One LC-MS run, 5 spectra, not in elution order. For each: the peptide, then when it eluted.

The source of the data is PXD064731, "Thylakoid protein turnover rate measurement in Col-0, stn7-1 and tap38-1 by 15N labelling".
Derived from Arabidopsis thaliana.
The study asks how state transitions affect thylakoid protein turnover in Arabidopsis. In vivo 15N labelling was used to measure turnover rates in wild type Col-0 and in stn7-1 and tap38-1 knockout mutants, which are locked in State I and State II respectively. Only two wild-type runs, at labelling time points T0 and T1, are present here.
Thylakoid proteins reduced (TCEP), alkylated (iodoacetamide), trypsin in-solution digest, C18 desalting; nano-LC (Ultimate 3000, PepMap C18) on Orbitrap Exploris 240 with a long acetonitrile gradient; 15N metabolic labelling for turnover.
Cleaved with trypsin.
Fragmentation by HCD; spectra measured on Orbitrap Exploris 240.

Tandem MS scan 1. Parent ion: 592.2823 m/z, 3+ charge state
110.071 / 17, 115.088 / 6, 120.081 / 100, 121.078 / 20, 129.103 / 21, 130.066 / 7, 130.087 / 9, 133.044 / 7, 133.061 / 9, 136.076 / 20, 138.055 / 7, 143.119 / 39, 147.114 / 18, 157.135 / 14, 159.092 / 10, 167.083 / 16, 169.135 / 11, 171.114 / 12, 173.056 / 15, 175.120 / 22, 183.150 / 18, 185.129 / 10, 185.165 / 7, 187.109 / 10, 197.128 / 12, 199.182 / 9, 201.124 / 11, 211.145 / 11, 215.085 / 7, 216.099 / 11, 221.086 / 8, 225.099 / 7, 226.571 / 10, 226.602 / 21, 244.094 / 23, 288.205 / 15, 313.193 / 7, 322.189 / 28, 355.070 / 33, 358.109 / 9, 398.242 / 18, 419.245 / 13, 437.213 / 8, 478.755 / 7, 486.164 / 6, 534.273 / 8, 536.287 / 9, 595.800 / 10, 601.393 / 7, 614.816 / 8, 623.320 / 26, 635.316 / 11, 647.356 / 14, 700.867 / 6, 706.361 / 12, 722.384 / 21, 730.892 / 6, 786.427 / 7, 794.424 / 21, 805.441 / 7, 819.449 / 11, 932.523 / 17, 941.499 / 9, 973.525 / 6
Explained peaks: 175.120 y(1), 419.245 y(3), 534.273 y(4), 635.316 y(5), 706.361 y(6), 819.449 y(7), 478.755 y(8)++, 595.800 y(10)++, 358.109 b(3), 486.164 b(4), 700.867 y(12)-NH3++, 215.085 a(2), 322.189 internal HLA, 110.071 imm. H, 120.081 imm. F
Sequence: [Gln->pyro-Glu]-QMDQVFSHLATDFPR
Reliability: secure
Likely co-fragmented peptide: DGAFFLMDLR, charge 2, m/z 592.80; its peaks: 173.056 b(2), 244.094 b(3), 288.205 y(2), 647.356 y(5), 794.424 y(6), 941.499 y(7)
Elution time: 76.4 minutes

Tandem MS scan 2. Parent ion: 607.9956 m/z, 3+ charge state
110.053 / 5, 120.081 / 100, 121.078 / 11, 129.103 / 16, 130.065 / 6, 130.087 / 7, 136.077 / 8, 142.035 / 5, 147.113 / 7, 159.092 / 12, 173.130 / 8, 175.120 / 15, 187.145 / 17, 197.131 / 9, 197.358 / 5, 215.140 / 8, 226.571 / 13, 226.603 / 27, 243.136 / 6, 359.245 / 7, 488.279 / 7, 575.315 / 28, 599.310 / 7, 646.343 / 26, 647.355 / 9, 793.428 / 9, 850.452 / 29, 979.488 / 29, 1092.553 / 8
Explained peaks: 175.120 y(1), 359.245 y(3), 488.279 y(4), 575.315 y(5), 646.343 y(6), 793.428 y(7), 850.452 y(8), 979.488 y(9), 1092.553 y(10), 215.140 b(2), 197.131 b(2)-H2O, 599.310 b(6)-H2O, 187.145 a(2), 243.136 internal IE, 120.081 imm. F
Sequence: ITSISDIIEGFASEALR
Reliability: secure
Elution time: 97.4 minutes

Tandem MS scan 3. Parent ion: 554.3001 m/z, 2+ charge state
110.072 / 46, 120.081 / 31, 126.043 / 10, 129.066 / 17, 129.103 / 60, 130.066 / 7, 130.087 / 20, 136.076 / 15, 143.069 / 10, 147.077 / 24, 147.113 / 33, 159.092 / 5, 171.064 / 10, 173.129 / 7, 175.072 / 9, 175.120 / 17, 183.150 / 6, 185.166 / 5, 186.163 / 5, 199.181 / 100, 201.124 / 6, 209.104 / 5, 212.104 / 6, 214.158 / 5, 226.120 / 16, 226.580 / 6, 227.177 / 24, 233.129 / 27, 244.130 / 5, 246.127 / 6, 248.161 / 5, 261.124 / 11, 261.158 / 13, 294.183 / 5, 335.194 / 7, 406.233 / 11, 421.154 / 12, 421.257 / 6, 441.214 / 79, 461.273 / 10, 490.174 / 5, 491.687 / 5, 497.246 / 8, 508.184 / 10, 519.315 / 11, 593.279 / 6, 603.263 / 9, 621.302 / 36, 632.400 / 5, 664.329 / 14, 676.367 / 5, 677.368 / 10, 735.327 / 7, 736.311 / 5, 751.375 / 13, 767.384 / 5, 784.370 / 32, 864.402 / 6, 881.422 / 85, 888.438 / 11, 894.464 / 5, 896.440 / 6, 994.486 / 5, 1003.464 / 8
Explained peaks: 147.113 y(1), 261.158 y(2), 461.273 y(4), 621.302 y(5), 784.370 y(6), 881.422 y(7), 441.214 y(7)++, 227.177 b(2), 129.103 y(1)-H2O, 130.087 y(1)-NH3, 244.130 y(2)-NH3, 864.402 y(7)-NH3, 199.181 a(2), 173.129 internal SI-CO, 201.124 internal SI, 233.129 internal PY-CO, 261.124 internal PY, 421.154 internal PYC[Carbamidomethyl], 508.184 internal PYC[Carbamidomethyl]S, 136.076 imm. Y
Sequence: ILPYC[Carbamidomethyl]SINK
Reliability: secure
Elution time: 28.9 minutes

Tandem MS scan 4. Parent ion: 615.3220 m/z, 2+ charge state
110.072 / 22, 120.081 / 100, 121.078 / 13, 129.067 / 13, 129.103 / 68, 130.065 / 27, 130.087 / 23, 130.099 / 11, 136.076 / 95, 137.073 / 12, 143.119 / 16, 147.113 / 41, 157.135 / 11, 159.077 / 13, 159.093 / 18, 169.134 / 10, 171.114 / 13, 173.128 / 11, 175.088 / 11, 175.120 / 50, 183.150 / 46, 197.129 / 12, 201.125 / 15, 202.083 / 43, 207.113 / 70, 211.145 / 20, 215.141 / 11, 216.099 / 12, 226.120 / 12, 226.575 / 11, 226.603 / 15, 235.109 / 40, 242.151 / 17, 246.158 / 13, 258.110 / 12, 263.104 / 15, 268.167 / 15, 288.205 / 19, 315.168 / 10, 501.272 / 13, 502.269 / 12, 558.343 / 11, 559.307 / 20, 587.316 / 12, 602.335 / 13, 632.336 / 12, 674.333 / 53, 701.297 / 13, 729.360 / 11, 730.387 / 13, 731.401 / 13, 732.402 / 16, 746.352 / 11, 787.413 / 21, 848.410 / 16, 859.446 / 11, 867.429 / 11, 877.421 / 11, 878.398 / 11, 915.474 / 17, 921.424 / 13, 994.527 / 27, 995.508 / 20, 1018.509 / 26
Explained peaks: 175.120 y(1), 288.205 y(2), 674.333 y(5), 787.413 y(6), 915.474 y(7), 202.083 b(2), 315.168 b(3)
Sequence: SNIQLPEC[Carbamidomethyl]LR
Reliability: secure
Elution time: 38.2 minutes

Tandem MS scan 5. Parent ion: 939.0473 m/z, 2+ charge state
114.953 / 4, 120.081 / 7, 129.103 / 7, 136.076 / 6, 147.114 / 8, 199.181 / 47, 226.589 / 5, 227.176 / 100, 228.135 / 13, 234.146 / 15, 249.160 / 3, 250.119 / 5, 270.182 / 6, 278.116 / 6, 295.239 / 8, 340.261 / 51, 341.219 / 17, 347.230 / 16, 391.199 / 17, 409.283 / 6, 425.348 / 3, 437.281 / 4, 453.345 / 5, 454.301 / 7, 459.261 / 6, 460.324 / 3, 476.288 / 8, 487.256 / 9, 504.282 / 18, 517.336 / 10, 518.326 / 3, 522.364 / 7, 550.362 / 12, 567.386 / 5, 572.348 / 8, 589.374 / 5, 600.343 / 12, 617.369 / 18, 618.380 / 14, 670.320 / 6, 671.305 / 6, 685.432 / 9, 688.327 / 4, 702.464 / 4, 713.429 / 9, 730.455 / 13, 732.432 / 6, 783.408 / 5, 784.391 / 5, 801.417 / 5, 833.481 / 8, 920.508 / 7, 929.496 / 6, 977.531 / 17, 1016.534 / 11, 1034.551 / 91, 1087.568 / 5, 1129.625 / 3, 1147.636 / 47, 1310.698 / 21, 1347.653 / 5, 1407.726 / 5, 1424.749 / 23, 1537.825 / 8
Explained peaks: 147.114 y(1), 234.146 y(2), 347.230 y(3), 517.336 y(5), 618.380 y(6), 732.432 y(7), 833.481 y(8), 920.508 y(9), 977.531 y(10), 1034.551 y(11), 1147.636 y(12), 1310.698 y(13), 1424.749 y(14), 1537.825 y(15), 227.176 b(2), 340.261 b(3), 453.345 b(4), 567.386 b(5), 730.455 b(6), 129.103 y(1)-H2O, 1016.534 y(11)-H2O, 1129.625 y(12)-H2O, 1407.726 y(14)-NH3, 550.362 b(5)-NH3, 713.429 b(6)-NH3, 199.181 a(2), 425.348 a(4), 228.135 internal LN, 250.119 internal NY-CO, 278.116 internal NY, 341.219 internal LLN, 391.199 internal LNY, 454.301 internal LLLN, 504.282 internal LLNY, 136.076 imm. Y
Sequence: ILLLNYIGGSTNTGILSK
Reliability: secure
Elution time: 71.3 minutes